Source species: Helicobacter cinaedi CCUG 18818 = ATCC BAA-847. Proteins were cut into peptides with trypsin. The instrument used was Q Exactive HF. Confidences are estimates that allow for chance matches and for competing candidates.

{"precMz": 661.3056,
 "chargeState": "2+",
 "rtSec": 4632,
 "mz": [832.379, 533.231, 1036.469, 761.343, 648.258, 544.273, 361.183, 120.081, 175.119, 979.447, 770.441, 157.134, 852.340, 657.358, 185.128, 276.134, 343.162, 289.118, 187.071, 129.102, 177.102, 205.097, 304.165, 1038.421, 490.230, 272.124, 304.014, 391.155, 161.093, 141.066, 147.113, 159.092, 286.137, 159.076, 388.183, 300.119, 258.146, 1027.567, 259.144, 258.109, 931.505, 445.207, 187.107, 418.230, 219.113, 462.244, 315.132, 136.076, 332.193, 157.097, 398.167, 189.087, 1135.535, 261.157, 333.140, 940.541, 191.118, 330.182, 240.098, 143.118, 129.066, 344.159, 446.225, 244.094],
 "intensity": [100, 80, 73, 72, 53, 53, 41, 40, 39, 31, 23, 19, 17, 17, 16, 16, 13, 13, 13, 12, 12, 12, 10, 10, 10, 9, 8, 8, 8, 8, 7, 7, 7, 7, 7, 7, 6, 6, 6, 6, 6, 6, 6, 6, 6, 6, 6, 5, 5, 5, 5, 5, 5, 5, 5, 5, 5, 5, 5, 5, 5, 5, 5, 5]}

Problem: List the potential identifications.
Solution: ADVGFALDGDADR
Probability: 0.99
Competing matches: nothing close

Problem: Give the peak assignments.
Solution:
| m/z | ion |
|---|---|
| 832.379 | y8 |
| 533.231 | y5 |
| 1036.469 | y10 |
| 761.343 | y7 |
| 648.258 | y6 |
| 361.183 | y3 |
| 120.081 | F immonium |
| 175.119 | y1 |
| 979.447 | y9 |
| 157.134 | AL-28 internal |
| 185.128 | AL internal |
| 276.134 | GFA internal |
| 343.162 | b4 |
| 187.071 | b2 |
| 129.102 | VG-28 internal |
| 177.102 | GF-28 internal |
| 205.097 | GF internal |
| 304.165 | VGF internal |
| 490.230 | b5 |
| 272.124 | DVG internal |
| 286.137 | b3 |
| 159.076 | a2 |
| 258.146 | a3 |
| 219.113 | FA internal |
| 157.097 | VG internal |
| 1135.535 | y11 |
| 191.118 | FA-28 internal |
| 344.159 | y3-17 |
| 244.094 | GDA internal |

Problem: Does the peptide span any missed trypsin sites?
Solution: None present.

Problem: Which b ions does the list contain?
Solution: b2, b3, b4 and b5.